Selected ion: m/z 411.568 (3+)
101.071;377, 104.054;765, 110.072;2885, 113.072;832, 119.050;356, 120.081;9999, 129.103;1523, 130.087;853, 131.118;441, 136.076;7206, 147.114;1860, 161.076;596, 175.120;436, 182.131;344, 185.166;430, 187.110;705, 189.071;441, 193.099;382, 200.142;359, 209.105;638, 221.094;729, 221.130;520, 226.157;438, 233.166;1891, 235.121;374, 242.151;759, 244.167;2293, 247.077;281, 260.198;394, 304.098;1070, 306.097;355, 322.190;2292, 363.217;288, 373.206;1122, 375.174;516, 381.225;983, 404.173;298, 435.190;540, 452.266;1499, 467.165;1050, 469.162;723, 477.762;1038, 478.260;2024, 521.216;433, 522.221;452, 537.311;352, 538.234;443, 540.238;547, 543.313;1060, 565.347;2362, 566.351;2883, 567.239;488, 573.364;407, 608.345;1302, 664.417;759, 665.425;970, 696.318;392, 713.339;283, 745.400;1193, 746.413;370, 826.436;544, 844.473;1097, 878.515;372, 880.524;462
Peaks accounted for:
  147.114 y(1)
  260.198 y(2)
  537.311 y(4)
  608.345 y(5)
  745.400 y(6)
  373.206 y(6)^2
  844.473 y(7)
  543.313 y(9)^2
  129.103 y(1)-18
  130.087 y(1)-17
  478.260 y(8)-17^2
  233.166 a(2)
  209.105 int. HA
  242.151 int. LQ
  101.071 imm. Q
  110.072 imm. H
  120.081 imm. F
  136.076 imm. Y
Peptide matches: {"FLQVHANYLK": 0.99}
Molecular formula: C59H89N15O14
Calculated monoisotopic mass: 1231.6713 Da
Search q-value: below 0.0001
Protein: (2R)-sulfolactate sulfo-lyase subunit beta (DEACI_0052, A0A8S0WR55)
Position in protein: 207-216
Taxon: Acididesulfobacillus acetoxydans
Residues whose order the peaks leave open: L2-Q3, N7-Y8
Probably mixed in: YGMDVVLAHPK (3+), giving b(2) 221.094, y(2) 244.167, y(3) 381.225, y(4) 452.266, b(4) 467.165, y(5) 565.347, y(6) 664.417, y(8) 878.515

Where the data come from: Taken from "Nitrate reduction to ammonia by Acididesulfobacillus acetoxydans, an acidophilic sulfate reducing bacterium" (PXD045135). Species: Acididesulfobacillus acetoxydans. Enzymatic digestion was performed using trypsin. The peptide ions were fragmented by HCD; the mass spectrometer was Orbitrap Exploris 480.